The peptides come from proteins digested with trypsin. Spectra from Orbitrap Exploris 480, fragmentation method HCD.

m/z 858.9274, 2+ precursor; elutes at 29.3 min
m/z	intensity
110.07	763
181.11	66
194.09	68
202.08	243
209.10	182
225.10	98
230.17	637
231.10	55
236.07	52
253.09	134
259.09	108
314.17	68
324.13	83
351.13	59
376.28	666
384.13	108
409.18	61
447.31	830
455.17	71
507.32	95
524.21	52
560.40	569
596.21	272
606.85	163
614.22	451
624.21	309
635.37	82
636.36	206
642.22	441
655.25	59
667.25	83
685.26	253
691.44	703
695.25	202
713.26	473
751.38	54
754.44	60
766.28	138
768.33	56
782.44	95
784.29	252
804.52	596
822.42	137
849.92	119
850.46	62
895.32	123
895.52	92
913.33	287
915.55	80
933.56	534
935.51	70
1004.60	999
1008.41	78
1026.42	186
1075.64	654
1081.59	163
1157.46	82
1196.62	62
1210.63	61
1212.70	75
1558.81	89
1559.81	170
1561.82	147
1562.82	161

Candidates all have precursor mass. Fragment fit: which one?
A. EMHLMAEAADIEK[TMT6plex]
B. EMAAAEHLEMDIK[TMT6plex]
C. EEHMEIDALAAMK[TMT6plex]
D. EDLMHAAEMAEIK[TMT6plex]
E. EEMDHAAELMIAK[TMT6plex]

E. Compare the matched b and y ions: 1 for A, 1 for B, 3 for C, 2 for D and 17 for E.

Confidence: 0.99
Peak assignments: [(376.28, "y1"), (447.31, "y2"), (560.40, "y3"), (691.44, "y4"), (804.52, "y5"), (933.56, "y6"), (1004.60, "y7"), (1075.64, "y8"), (1212.70, "y9"), (606.85, "y9^2"), (259.09, "b2"), (642.22, "b5"), (713.26, "b6"), (784.29, "b7"), (913.33, "b8"), (1026.42, "b9"), (1157.46, "b10"), (915.55, "y6-H2O"), (624.21, "b5-H2O"), (695.25, "b6-H2O"), (766.28, "b7-H2O"), (895.32, "b8-H2O"), (1008.41, "b9-H2O"), (231.10, "a2"), (614.22, "a5"), (685.26, "a6"), (849.92, "parent-H2O^2"), (181.11, "HA-CO internal"), (209.10, "HA internal"), (225.10, "DH-CO internal"), (253.09, "DH internal"), (314.17, "AEL internal"), (324.13, "DHA internal"), (384.13, "MDH internal"), (409.18, "HAAE internal"), (455.17, "MDHA internal"), (110.07, "immonium H"), (230.17, "intact tag")]